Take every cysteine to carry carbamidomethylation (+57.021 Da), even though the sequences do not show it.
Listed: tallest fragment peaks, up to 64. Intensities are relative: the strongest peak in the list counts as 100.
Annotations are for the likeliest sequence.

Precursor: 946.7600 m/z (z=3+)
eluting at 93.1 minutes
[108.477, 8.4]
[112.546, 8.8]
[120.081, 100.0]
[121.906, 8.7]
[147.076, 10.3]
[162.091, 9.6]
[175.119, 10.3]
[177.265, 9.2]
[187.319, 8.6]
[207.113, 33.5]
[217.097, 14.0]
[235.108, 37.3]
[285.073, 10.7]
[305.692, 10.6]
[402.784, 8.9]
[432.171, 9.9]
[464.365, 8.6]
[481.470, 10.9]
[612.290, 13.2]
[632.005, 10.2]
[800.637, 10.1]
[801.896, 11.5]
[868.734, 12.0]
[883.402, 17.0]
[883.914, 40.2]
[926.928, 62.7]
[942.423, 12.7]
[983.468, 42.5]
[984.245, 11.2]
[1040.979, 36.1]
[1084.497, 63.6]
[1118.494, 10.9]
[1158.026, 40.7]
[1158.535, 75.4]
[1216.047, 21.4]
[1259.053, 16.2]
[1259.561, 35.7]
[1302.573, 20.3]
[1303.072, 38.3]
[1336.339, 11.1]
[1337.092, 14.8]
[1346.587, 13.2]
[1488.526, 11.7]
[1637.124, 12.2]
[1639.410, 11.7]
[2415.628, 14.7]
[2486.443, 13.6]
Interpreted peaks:
y1 +R: 175.119
y10 2+: 612.290
y15 2+: 883.402
y16 2+ +S: 926.928
y17 2+ +L: 983.468
y18 2+ +D: 1040.979
y19 2+ +S: 1084.497
y20 2+ +F: 1158.026
y22 2+ +SD: 1259.053
y23 2+ +S: 1302.573
b2 +FS: 235.108
y24-H2O 2+: 1337.092
b2-H2O: 217.097
a2: 207.113
imm(F): 120.081
y20 2+ isotope: 1158.535
y22 2+ isotope: 1259.561
y23 2+ isotope: 1303.072
Call: FSSSDFSDLSNGEELQETCSSSLRR 90%
Modified residues: only the fixed ones
Molecular formula: C115H180N34O48S
Monoisotopic mass: 2837.2410 Da
Precursor mass error: +6.0 ppm
Backbone bonds with an ion: 10 of 24
Precursor neutral mass: 2837.258 Da
Stretches of unproven order: F1-S2, S4-D5, N11-L15, Q16-R24

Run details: The sample was taken from Homo sapiens. Experimental condition: strain: K562; material: cytoplasmic fraction; extract: total protein; method: nanoLC-MS/MS Q Exactive Plus, data-dependent. Digestion: trypsin. MS2 fragmentation method: HCD.